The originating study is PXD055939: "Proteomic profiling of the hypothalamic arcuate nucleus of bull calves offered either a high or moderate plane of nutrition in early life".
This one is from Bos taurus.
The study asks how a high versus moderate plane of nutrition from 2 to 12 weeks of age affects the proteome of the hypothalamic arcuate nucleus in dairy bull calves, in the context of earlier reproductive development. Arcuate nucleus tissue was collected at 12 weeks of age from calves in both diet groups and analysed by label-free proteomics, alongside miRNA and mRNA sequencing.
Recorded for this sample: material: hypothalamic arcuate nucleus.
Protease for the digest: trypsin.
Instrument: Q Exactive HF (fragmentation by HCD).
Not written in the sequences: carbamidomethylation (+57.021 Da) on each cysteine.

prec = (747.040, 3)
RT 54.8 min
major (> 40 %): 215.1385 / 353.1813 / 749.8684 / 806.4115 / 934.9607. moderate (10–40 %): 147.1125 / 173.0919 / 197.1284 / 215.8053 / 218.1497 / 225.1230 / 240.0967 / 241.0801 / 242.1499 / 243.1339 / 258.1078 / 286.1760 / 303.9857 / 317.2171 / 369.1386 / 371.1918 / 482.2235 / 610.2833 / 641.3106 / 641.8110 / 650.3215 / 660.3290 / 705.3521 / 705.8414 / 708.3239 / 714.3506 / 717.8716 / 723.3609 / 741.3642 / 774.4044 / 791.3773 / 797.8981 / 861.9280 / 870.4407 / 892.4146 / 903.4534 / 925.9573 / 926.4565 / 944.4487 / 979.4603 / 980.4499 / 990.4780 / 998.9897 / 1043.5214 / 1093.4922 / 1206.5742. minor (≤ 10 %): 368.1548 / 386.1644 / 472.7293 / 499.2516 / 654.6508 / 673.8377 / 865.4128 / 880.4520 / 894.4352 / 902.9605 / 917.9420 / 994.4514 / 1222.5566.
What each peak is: 147.1125 = y1; 215.1385 = a2; 218.1497 = y2; 225.1230 = b2-H2O; 240.0967 = QE-H2O internal; 242.1499 = LQ internal; 243.1339 = b2; 258.1078 = QE internal; 317.2171 = y3; 353.1813 = b3-H2O; 368.1548 = QEQ-H2O internal; 371.1918 = b3; 386.1644 = QEQ internal; 472.7293 = y8^2; 482.2235 = b4-H2O; 499.2516 = LQEQ internal; 610.2833 = b5-H2O; 641.3106 = y11-H2O^2; 641.8110 = y11-NH3^2; 650.3215 = y11^2; 705.3521 = y12-H2O^2; 705.8414 = y12-NH3^2; 708.3239 = y6; 714.3506 = y12^2; 717.8716 = y13-CH4SO^2; 723.3609 = b6-H2O; 749.8684 = y13^2; 797.8981 = y14-NH3^2; 806.4115 = y14^2; 861.9280 = y15-NH3^2; 870.4407 = y15^2; 880.4520 = y8-CH4SO; 902.9605 = y16-CH4SO^2; 925.9573 = y16-H2O^2; 926.4565 = y16-H2O^2 iso1; 934.9607 = y16^2; 944.4487 = y8; 990.4780 = y17-NH3^2; 998.9897 = y17^2; 1043.5214 = y9
Leading candidate: ELQEQLAQQQVHVEM[+15.9949]DVAK (confidence 99%)
Elemental formula: C94H155N27O34S
Explained intensity: 70%
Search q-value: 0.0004
Taxon: Bos taurus
Neutral mass: 2238.098 Da
Stretches of unproven order: E1-L2, H12-V13, E14-D16